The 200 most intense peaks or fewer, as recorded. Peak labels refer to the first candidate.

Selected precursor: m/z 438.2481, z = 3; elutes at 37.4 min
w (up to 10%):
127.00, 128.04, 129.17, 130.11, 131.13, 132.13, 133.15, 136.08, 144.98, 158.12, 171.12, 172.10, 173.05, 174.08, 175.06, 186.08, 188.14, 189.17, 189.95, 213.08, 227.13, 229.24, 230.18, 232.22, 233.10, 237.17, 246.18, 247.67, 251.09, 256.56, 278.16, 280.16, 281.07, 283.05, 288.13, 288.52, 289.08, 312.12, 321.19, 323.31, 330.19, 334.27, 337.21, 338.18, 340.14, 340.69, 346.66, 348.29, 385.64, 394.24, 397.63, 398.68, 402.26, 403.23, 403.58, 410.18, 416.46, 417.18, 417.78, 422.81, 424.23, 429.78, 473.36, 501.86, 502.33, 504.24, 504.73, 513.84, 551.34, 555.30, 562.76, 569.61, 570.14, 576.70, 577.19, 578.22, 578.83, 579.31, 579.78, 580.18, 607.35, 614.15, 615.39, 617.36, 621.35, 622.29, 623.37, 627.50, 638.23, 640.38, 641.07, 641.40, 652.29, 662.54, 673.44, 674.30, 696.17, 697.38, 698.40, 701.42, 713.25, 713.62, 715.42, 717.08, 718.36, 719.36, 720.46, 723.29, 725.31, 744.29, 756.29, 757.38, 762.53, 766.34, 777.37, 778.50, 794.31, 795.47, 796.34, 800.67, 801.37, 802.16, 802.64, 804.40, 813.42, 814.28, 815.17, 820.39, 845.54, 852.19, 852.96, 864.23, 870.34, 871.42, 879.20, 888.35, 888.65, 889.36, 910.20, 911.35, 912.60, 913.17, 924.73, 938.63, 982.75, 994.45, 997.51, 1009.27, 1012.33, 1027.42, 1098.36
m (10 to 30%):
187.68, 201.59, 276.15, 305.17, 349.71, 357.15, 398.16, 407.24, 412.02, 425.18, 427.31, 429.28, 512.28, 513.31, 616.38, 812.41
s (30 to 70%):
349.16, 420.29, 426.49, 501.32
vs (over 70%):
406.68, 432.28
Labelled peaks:
* 175.06 = y1
* 201.59 = b1++
* 288.13 = y2
* 312.12 = y5-NH3++ or y5-H2O++
* 337.21 = b4++
* 349.16 = y6++
* 398.16 = y7-NH3++ or y7-H2O++
* 402.26 = b1
* 406.68 = y7++
* 425.18 = y3
* 432.28 = precursor-H2O+++
* 473.36 = a2
* 501.32 = b2
* 512.28 = y4
* 616.38 = b3
* 617.36 = b3 iso1
* 640.38 = y5
* 673.44 = b4
* 674.30 = b4 iso1
* 697.38 = y6
* 698.40 = y6 iso1
* 812.41 = y7
* 813.42 = y7 iso1
Ranked matches:
1. [TMTpro]-PVN[Deamidated]GQSHIR | 0.99
Modified residues: a TMTpro tag on the N-terminus and deamidation on N3
Molecular formula: C50[13C]7H94N16[15N]2O17
Monoisotopic mass: 1311.7220 Da
Intensity explained: 43%
Protein: Prolyl endopeptidase (KY5_0419c, A0A291Q1P9)
Position in protein: 2-10
Measured neutral mass: 1311.722 Da
Order not fixed by the main ion series: none

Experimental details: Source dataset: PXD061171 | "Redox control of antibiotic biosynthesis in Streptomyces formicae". Sample species: Streptomyces formicae. Conditions of this sample: material: whole-cell biomass; medium: SFM agar; time: 5 days growth. Protease for the digest: trypsin. Measured on Orbitrap Eclipse (CID). Fragment tolerance: 0.5 m/z.